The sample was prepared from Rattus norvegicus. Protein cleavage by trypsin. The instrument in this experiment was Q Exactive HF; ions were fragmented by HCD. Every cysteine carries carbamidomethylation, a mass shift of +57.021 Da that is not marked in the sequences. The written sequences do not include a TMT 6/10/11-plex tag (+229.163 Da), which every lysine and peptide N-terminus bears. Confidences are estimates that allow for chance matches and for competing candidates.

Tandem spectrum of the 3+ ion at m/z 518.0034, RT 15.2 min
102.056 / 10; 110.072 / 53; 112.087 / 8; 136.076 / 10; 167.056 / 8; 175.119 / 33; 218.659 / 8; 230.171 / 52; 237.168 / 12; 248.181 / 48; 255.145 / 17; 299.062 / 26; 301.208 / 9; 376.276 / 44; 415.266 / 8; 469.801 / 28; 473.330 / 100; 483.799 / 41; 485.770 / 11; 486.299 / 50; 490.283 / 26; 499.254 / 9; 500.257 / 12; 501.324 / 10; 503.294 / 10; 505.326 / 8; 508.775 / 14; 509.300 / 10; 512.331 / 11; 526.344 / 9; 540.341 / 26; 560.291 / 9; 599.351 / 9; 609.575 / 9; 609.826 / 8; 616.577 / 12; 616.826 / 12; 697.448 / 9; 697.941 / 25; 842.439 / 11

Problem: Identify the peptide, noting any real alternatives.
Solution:
1. KQNHLPK (confidence 0.90)

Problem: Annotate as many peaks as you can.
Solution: 110.072 (imm H) | 230.171 (tag ion) | 237.168 (y2(2+)) | 376.276 (y1) | 415.266 (b3(2+)) | 473.330 (y2) | 483.799 (b4(2+)) | 512.331 (precursor-17(3+)) | 540.341 (b5(2+))

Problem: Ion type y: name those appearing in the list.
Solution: y1 and y2.